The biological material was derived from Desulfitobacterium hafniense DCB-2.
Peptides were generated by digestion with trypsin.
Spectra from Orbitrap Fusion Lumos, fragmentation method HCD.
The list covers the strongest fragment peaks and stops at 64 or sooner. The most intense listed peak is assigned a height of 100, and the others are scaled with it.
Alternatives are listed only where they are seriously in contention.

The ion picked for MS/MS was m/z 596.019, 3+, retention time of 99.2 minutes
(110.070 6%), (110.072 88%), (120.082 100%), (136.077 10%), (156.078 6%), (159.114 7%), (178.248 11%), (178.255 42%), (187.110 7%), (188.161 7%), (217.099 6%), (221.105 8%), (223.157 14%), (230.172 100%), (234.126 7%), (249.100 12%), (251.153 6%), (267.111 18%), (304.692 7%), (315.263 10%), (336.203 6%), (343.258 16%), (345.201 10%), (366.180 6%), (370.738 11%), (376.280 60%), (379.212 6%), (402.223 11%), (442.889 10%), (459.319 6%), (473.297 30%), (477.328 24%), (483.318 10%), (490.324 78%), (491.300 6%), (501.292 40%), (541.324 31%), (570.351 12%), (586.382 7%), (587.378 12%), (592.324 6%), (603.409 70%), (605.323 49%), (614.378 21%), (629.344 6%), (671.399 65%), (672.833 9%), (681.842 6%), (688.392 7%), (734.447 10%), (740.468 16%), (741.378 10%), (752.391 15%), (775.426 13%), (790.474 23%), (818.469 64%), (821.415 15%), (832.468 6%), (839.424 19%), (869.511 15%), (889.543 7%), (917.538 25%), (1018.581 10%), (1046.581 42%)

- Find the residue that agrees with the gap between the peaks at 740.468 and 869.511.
  The interval measures 129.043 and matches glutamate (E), residue mass 129.043.

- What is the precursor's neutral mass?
  Result 1785.035 Da; calc: (m/z − 1.00728) × 3.

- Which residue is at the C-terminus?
  Lysine, written K.

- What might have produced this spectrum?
  (+229.16)-N(+0.98)GVIGFVEHLNK(+229.16)
Confidence in the match: 0.99

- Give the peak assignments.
  376.28: y1
490.32: y2
603.41: y3
740.47: y4
370.74: y4++
869.51: y5
345.20: b1
402.22: b2
501.29: b3
614.38: b4
671.40: b5
818.47: b6
917.54: b7
1046.58: b8
592.32: b9++
586.38: y3-NH3
473.30: a3
790.47: a6
889.54: a7
1018.58: a8
223.16: int HL-CO
249.10: int EH-H2O
251.15: int HL
267.11: int EH
366.18: int VEH
110.07: H immonium
120.08: F immonium
230.17: whole tag

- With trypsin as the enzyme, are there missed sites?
  None present.

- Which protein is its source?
  DNA topoisomerase (ATP-hydrolyzing) (Dhaf_2676, B8FW90), residues 224 to 235.

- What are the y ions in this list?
  y1, y2, y3, y4 and y5.

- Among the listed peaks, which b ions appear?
  b1, b2, b3, b4, b5, b6, b7, b8 and b9.